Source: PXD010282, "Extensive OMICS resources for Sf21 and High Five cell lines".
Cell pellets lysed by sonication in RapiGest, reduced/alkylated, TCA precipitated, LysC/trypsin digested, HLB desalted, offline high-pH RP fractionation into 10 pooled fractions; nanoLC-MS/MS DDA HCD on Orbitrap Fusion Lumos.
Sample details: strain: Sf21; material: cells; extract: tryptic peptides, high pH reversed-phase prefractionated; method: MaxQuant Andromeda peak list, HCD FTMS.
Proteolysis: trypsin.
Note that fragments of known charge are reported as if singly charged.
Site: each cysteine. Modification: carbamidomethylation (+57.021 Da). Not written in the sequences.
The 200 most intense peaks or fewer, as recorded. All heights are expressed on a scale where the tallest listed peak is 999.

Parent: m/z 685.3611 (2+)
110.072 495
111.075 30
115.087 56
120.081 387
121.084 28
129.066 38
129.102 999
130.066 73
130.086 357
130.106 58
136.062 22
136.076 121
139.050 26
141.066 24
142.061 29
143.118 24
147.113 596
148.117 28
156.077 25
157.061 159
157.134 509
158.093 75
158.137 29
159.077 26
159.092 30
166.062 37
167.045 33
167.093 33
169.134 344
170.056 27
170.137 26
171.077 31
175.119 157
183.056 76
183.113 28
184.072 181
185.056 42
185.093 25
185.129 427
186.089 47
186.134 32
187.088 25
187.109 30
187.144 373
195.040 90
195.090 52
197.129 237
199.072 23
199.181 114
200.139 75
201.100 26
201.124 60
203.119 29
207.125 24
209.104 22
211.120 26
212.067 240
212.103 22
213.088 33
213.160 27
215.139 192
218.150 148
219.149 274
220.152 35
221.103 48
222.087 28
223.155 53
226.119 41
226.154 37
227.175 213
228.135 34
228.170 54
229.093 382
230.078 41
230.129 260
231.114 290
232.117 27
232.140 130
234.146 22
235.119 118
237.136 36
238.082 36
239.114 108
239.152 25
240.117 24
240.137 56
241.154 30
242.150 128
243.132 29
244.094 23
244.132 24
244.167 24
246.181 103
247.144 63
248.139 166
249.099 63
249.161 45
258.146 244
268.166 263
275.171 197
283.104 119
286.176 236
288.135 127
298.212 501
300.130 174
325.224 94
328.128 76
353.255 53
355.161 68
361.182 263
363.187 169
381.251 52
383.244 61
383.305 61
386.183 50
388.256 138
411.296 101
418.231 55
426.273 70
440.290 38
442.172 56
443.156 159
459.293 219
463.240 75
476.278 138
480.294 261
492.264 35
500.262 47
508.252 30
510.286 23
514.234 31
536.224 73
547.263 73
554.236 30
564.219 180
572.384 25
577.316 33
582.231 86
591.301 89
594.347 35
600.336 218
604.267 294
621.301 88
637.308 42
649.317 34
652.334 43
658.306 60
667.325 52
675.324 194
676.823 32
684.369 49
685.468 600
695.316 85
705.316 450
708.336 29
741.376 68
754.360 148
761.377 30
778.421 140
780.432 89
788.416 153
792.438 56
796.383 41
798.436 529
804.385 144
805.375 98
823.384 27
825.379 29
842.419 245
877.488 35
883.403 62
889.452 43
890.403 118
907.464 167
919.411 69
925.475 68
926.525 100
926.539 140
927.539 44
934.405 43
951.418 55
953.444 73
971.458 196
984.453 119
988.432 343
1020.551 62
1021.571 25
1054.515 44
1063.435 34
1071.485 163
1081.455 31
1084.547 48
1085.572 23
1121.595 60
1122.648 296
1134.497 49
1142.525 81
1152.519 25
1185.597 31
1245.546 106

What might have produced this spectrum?
ALTLETM(ox)NPHVK
Reliability: almost certain

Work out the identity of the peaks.
ion	m/z
y1	147.113
y2	246.181
y3	383.244
y4	480.294
y6	741.376
y7	842.419
y8	971.458
y9	1084.547
y10	1185.597
b2	185.129
b3	286.176
y1-H2O	129.102
y1-NH3	130.086
y2-H2O	228.170
y7-CH4SO	778.421
y8-CH4SO	907.464
y8-H2O	953.444
y9-CH4SO	1020.551
y10-CH4SO	1121.595
b3-H2O	268.166
b4-H2O	381.251
a2	157.134
imm H	110.072
imm H+i	111.075
y1-H2O+i	130.106
y1+i	148.117
a2+i	158.137
b2+i	186.134

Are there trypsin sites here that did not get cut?
No missed sites.

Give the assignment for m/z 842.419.
Ion: y7. m/z: 842.419. Corresponds to the last 7 residues (TMNPHVK), charge 1+.

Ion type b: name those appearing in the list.
b2 and b3.

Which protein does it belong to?
alanine transaminase (LOC118272351, A0A9R0D8L3, Spodoptera frugiperda), residues 49 to 60 (other genes whose proteins hold it: 1).